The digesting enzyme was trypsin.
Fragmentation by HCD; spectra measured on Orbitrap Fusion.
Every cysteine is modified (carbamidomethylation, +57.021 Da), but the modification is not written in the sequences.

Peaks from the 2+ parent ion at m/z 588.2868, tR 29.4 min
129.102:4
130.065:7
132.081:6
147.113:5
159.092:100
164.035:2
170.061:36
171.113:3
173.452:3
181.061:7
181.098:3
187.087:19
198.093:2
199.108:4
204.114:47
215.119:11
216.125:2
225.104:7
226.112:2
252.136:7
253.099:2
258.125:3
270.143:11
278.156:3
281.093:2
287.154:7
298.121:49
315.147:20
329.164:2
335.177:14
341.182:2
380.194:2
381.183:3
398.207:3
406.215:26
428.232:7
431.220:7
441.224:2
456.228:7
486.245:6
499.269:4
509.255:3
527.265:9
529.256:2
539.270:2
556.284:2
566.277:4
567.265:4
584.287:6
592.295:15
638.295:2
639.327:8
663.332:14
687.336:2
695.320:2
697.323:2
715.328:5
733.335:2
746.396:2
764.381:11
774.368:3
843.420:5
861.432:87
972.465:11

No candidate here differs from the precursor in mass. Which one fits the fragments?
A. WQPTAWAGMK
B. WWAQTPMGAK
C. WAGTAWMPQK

It's A: WQPTAWAGMK.

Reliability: 0.99
Fragment ions: 147.113 [y1 +K]; 278.156 [y2 +M]; 335.177 [y3 +G]; 406.215 [y4 +A]; 592.295 [y5 +W]; 663.332 [y6 +A]; 764.381 [y7 +T]; 861.432 [y8 +P]; 431.220 [y8++]; 315.147 [b2 +WQ]; 584.287 [b5 +PTA]; 129.102 [y1-H2O]; 843.420 [y8-H2O]; 972.465 [y9-NH3]; 486.245 [y9-H2O++]; 298.121 [b2-NH3]; 566.277 [b5-H2O]; 567.265 [b5-NH3]; 287.154 [a2]; 171.113 [internal PT-CO]; 181.098 [internal PT-H2O]; 199.108 [internal PT]; 258.125 [internal AW]; 329.164 [internal AWA]; 398.207 [internal QPTA]; 456.228 [internal PTAW]; 527.265 [internal PTAWA]; 159.092 [W immonium]